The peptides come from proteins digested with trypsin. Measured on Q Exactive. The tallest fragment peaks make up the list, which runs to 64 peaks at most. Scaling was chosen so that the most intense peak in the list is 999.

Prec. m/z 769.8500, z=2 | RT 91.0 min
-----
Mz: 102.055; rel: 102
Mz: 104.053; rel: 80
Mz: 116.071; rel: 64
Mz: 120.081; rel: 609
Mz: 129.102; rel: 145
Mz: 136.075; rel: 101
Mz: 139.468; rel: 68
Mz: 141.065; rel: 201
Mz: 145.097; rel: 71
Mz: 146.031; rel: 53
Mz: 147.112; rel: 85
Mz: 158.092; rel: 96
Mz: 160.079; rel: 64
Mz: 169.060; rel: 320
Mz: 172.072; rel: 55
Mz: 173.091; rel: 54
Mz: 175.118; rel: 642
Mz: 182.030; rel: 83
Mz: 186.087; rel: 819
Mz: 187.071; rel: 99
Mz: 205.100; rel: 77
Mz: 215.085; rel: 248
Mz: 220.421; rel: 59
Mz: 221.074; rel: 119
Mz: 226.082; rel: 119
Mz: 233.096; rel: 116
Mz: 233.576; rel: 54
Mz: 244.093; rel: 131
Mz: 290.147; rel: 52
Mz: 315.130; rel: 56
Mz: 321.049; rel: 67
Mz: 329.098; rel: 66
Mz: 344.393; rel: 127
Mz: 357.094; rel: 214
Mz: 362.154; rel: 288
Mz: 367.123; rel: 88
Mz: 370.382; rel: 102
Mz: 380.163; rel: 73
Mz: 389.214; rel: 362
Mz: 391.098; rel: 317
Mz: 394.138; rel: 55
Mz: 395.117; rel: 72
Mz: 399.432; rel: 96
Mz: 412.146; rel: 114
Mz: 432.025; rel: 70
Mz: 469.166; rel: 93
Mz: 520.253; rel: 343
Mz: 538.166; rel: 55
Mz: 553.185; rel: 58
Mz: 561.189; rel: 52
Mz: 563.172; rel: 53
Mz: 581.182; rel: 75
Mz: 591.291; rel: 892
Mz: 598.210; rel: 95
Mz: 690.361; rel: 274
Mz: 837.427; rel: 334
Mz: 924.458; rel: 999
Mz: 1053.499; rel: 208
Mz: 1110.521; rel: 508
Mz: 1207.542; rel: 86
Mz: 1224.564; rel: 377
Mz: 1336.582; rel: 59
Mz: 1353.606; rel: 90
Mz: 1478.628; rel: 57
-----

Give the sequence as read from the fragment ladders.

Precursor neutral mass is 1537.685 Da (m/z 769.8500, charge state 2+).

y ions in order from the C-terminus, measured from water plus a proton (19.018):
y1 175.118: +156.100 = R
y2 290.147: +115.029 = D
y3 389.214: +99.067 = V
y4 520.253: +131.039 = M
y5 591.291: +71.038 = A
y6 690.361: +99.070 = V
y7 837.427: +147.066 = F
y8 924.458: +87.031 = S
y9 1053.499: +129.041 = E
y10 1110.521: +57.022 = G
y11 1224.564: +114.043 = N
y12 1353.606: +129.042 = E
How far from the last y ion to MH+? 185.09 = a gap that fits A + N, or G + Q (order open)

b-ion ladder, read starting at the N-terminus, from a single proton (1.007):
b2 186.087: +185.080 = a gap that fits A + N, or G + Q (order open)
b3 315.130: +129.043 = E

Putting the steps together: <gap 185.080>ENGESFVAMVDR. This is not a full sequence.

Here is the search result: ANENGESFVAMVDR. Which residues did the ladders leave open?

Gap 185.080 -> AN (185.080)
Total: 1537.683 Da calculated, 1537.685 Da from the precursor.

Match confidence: 99%
Ions assigned: immonium E at 102.055 | immonium M at 104.053 | immonium F at 120.081 | a2 at 158.092 | b2-NH3 at 169.060 | internal-NG at 172.072 | y1 at 175.118 | b2 at 186.087 | internal-GE at 187.071 | internal-NE-H2O at 226.082 | internal-NE at 244.093 | y2 at 290.147 | b3 at 315.130 | y3 at 389.214 | b4-NH3 at 412.146 | b5-NH3 at 469.166 | y4 at 520.253 | y5 at 591.291 | b6-NH3 at 598.210 | y6 at 690.361 | y7 at 837.427 | y8 at 924.458 | y9 at 1053.499 | y10 at 1110.521 | y11-NH3 at 1207.542 | y11 at 1224.564 | y12-NH3 at 1336.582 | y12 at 1353.606